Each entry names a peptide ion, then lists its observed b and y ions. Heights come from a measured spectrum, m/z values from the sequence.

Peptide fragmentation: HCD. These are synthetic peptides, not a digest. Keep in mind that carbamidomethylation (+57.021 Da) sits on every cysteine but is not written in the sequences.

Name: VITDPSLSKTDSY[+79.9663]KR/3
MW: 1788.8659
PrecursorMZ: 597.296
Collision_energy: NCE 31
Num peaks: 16
175.119 5 y1
213.160 14 b2
314.207 2 b3
532.742 2 y8 2+
589.284 3 y9 2+
632.800 5 y10 2+
633.276 4 y4
681.327 100 y11 2+
738.840 9 y12 2+
748.303 3 y5
789.364 65 y13 2+
845.906 7 y14 2+
849.350 6 y6
977.445 3 y7
1064.477 8 y8
1177.561 1 y9

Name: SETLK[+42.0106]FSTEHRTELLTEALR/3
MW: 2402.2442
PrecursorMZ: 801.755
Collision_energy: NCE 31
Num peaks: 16
175.119 10 y1
217.082 23 b2
318.130 23 b3
359.240 3 y3
601.349 3 y10 2+
669.878 23 y11 2+
702.414 2 y6
734.399 3 y12 2+
784.923 10 y13 2+
815.499 4 y7
828.439 53 y14 2+
901.973 100 y15 2+
987.026 75 y16 2+
1043.568 24 y17 2+
1045.589 4 y9
1094.092 22 y18 2+

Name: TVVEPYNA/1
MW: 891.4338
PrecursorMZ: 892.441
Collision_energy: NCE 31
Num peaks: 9
201.123 29 b2
204.098 21 y2
300.192 19 b3
367.161 12 y3
429.234 9 b4
464.214 100 y4
526.287 3 b5
593.257 5 y5
689.350 2 b6

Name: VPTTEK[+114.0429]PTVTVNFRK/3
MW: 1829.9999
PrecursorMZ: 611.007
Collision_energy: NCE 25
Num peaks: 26
147.113 19 y1
197.128 19 b2
298.176 8 b3
332.200 6 y5 2+
382.724 17 y6 2+
432.259 6 y7 2+
484.756 14 b8 2+
528.266 8 b5
531.309 19 y9 2+
534.290 14 b9 2+
564.325 28 y4
584.814 8 b10 2+
634.348 6 b11 2+
652.378 11 y10 2+
663.394 25 y5
716.899 14 y11 2+
764.441 64 y6
767.423 44 y12 2+
770.404 8 b6
817.947 100 y13 2+
863.510 14 y7
866.473 53 y14 2+
964.557 8 y8
968.505 8 b8
1061.610 22 y9
1067.573 6 b9

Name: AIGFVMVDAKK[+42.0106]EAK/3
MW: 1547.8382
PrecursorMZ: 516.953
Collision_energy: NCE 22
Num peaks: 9
185.128 9 b2
242.150 2 b3
516.781 8 b10 2+
517.298 6 y4
531.287 2 y9 2+
580.821 7 y10 2+
654.355 4 y11 2+
682.866 100 y12 2+
739.408 2 y13 2+